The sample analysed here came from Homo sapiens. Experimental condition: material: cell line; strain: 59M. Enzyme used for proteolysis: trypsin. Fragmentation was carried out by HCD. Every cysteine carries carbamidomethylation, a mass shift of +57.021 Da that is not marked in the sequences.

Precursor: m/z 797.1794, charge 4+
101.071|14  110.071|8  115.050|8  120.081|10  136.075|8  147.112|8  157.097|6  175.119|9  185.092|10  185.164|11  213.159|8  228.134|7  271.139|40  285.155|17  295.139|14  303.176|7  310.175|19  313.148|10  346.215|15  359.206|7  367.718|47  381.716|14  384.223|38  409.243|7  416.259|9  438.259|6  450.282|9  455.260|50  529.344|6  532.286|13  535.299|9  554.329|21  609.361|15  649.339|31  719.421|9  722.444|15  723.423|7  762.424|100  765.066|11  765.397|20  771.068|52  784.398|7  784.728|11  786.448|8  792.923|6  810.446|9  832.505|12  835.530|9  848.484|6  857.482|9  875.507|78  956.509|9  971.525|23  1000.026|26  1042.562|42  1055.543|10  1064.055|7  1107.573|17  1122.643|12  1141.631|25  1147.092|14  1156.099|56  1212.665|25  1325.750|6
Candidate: [+43.0058]-AGLLHNILPSQSTDLHHSVGTELLSLVYK
Probability correct: 0.99
Modifications: carbamylation on the N-terminus
Precursor error: +0.1 ppm
Bond coverage: 17 of 28
Protein: DNA-dependent protein kinase catalytic subunit (PRKDC, P78527)
Position in protein: 1461-1489
Taxon: Homo sapiens
Assignments:
101.071|14(imm Q)  110.071|8(imm H)  115.050|8(b1)  120.081|10(unassigned)  136.075|8(imm Y)  147.112|8(y1)  157.097|6(internal-VG)  175.119|9(unassigned)  185.092|10(internal-PS)  185.164|11(internal-LV-CO)  213.159|8(internal-LV)  228.134|7(internal-NI)  271.139|40(unassigned)  285.155|17(b3)  295.139|14(internal-PSQ-H2O)  303.176|7(unassigned)  310.175|19(y2)  313.148|10(internal-PSQ)  346.215|15(unassigned)  359.206|7(unassigned)  367.718|47(unassigned)  381.716|14(b7²⁺)  384.223|38(unassigned)  409.243|7(y3)  416.259|9(unassigned)  438.259|6(b8²⁺)  450.282|9(unassigned)  455.260|50(unassigned)  529.344|6(unassigned)  532.286|13(unassigned)  535.299|9(b5)  554.329|21(unassigned)  609.361|15(y5)  649.339|31(b6)  719.421|9(unassigned)  722.444|15(y6)  723.423|7(unassigned)  762.424|100(b7)  765.066|11(unassigned)  765.397|20(unassigned)  771.068|52(y21³⁺)  784.398|7(b22³⁺)  784.728|11(b22³⁺+i)  786.448|8(unassigned)  792.923|6(prec-NH3⁴⁺)  810.446|9(unassigned)  832.505|12(unassigned)  835.530|9(y7)  848.484|6(unassigned)  857.482|9(unassigned)  875.507|78(b8)  956.509|9(y17²⁺)  971.525|23(unassigned)  1000.026|26(y18²⁺)  1042.562|42(b10-NH3)  1055.543|10(y19-NH3²⁺)  1064.055|7(y19²⁺)  1107.573|17(y20²⁺)  1122.643|12(y10)  1141.631|25(unassigned)  1147.092|14(y21-H2O²⁺)  1156.099|56(y21²⁺)  1212.665|25(unassigned)  1325.750|6(unassigned)